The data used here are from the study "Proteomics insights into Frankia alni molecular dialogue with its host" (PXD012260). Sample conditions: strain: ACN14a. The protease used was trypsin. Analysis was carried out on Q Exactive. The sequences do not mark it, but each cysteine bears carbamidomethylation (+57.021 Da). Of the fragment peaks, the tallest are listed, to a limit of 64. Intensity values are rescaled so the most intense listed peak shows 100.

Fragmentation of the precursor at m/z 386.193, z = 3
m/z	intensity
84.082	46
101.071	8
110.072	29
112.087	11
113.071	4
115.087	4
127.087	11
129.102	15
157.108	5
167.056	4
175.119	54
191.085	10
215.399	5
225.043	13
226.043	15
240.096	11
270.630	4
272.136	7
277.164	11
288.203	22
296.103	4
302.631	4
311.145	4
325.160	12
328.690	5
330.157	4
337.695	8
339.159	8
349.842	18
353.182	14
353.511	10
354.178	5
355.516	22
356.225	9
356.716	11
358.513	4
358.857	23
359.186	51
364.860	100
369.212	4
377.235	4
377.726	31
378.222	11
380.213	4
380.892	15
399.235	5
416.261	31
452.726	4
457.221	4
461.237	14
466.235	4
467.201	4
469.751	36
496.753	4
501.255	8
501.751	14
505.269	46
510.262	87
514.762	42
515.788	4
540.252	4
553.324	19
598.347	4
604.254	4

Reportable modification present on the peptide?
Yes, record oxidation on M1.

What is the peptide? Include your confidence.
1) M[Oxidation]ANRDHQIR, 0.99

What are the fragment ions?
y1 at 175.119, y2 at 288.203, y3 at 416.261, y4 at 553.324, y4++ at 277.164, y7++ at 469.751, y8++ at 505.269, b5 at 604.254, b5++ at 302.631, y1-H2O at 157.108, y3-NH3 at 399.235, y7-NH3++ at 461.237, y8-NH3++ at 496.753, b5-CH4SO at 540.252, a2 at 191.085, p-CH4SO+++ at 364.860, immonium Q at 101.071, immonium H at 110.072, immonium R-NH3 at 112.087

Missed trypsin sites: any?
The chain stayed uncut after R4, which makes 1.